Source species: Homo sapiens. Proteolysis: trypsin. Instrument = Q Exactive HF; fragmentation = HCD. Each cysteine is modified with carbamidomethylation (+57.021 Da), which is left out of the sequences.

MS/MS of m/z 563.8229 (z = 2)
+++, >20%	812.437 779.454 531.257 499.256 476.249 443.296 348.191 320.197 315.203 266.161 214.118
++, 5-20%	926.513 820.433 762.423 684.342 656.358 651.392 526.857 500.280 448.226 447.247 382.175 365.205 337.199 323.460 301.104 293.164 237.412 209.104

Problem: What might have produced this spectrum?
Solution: K(lac)FQAHKPAK - probable, 90%

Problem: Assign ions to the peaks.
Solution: 209.104 (internal-AH), 266.161 (internal-HK), 315.203 (y3), 320.197 (a2), 337.199 (internal-AHK), 348.191 (b2), 443.296 (y4), 476.249 (b3), 651.392 (y6), 684.342 (b5), 762.423 (y7-NH3), 779.454 (y7), 812.437 (b6), 926.513 (y8)